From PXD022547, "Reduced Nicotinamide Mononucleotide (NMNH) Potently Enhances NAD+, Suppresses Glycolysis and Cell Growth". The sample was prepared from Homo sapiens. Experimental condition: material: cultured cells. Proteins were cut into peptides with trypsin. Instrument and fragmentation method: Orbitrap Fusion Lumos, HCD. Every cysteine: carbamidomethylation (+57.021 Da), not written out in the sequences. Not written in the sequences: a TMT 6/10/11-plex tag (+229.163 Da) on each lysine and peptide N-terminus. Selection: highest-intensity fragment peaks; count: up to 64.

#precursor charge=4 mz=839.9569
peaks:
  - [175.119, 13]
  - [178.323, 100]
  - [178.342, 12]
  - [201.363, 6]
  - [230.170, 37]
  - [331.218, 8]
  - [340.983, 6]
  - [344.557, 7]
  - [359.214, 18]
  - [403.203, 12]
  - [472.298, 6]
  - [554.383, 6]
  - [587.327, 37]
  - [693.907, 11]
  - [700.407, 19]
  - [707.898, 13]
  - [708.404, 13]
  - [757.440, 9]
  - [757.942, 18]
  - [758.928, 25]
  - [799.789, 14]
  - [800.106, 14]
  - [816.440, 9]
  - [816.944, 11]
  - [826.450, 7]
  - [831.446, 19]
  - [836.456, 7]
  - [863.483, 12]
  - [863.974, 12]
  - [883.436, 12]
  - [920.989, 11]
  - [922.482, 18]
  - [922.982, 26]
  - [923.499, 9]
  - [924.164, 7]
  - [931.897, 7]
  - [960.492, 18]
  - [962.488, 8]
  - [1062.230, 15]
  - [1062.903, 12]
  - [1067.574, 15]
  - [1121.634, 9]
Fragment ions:
ion	m/z
y1	175.119
y3	403.203
y7	883.436
y10++	758.928
y11++	816.440
y13++	922.482
y16+++	799.789
y19+++	924.164
b1	359.214
b2	472.298
b3	587.327
b4	700.407
b5	831.446
b6	960.492
b8++	707.898
b9++	757.440
b11++	863.483
b12++	920.989
a1	331.218
whole tag	230.170
b8++ isotope	708.404
y11++ isotope	816.944
y13++ isotope	922.982
First choice: ELDIMEPKVPDDIYKTHLENNR (0.99)
Modified residues: only the fixed ones; Monoisotopic mass: 3355.8055 Da; Precursor error: -2.1 ppm; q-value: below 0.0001; Protein's organism: Homo sapiens; Measured neutral mass: 3355.798 Da; Stretches of unproven order: P7-K8, P10-D11, I13-K15, T16-E19